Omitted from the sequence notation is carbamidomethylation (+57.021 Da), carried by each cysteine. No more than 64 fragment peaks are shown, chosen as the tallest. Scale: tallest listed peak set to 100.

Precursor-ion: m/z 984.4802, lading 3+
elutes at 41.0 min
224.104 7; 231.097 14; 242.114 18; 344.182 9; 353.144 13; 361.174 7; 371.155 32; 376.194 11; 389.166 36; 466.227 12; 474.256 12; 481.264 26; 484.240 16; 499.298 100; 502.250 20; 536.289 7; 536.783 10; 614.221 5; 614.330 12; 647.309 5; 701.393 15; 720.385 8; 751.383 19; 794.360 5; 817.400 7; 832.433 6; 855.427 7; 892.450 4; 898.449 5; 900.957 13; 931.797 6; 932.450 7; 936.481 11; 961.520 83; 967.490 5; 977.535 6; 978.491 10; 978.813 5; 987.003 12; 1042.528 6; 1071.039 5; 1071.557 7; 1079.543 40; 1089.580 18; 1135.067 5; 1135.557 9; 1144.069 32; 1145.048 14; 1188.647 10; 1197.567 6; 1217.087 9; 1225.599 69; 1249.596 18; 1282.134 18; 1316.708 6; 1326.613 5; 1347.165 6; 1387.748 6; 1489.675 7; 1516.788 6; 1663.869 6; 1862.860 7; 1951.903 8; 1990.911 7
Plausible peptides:
1) GTTEIYEGQTAHFEAQVQPIHDPNLR, 0.99
Molecular formula: C129H195N37O43
Monoisotopic mass: 2950.4209 Da
Mass error: -0.7 ppm
Explained intensity: 83%
Cleavages seen: 18 of 25
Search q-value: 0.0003
Taxon: Psylliodes chrysocephalus
Residues the ladder does not order: G1-T2, T3-E4, G8-Q9, P19-I20, P23-R26
Matched peaks: 231.097 is int. TE | 242.114 is b(3)-H2O | 344.182 is int. TEI | 361.174 is a(4) | 371.155 is b(4)-H2O | 376.194 is y(6)++ | 389.166 is b(4) | 474.256 is a(5) | 481.264 is y(8)++ | 484.240 is b(5)-H2O | 499.298 is y(4) | 502.250 is b(5) | 536.289 is y(9)-H2O++ | 536.783 is y(9)-NH3++ | 614.330 is y(5) | 647.309 is b(6)-H2O | 751.383 is y(6) | 794.360 is b(7) | 832.433 is y(14)++ | 892.450 is y(15)-NH3++ | 900.957 is y(15)++ | 931.797 is y(24)+++ | 936.481 is y(16)++ | 961.520 is y(8) | 978.491 is prec-H2O+++ | 978.813 is prec-NH3+++ | 987.003 is y(17)++ | 1042.528 is y(18)-NH3++ | 1071.039 is y(19)-NH3++ | 1071.557 is y(9)-H2O | 1079.543 is y(19)++ | 1089.580 is y(9) | 1135.067 is y(20)-H2O++ | 1135.557 is y(20)-NH3++ | 1144.069 is y(20)++ | 1188.647 is y(10) | 1217.087 is y(21)-NH3++ | 1225.599 is y(21)++ | 1282.134 is y(22)++ | 1316.708 is y(11) | 1387.748 is y(12) | 1516.788 is y(13) | 1663.869 is y(14) | 1862.860 is b(17) | 1990.911 is b(18)

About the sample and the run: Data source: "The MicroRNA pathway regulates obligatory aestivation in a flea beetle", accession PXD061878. This sample is of Psylliodes chrysocephalus origin. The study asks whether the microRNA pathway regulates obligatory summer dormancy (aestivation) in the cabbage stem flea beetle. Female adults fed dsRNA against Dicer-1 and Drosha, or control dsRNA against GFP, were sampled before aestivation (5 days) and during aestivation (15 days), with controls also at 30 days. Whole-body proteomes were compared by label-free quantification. Experimental condition: material: whole body, adult females (pool of 4). The digest was prepared with trypsin. Instrument: Q Exactive, HCD.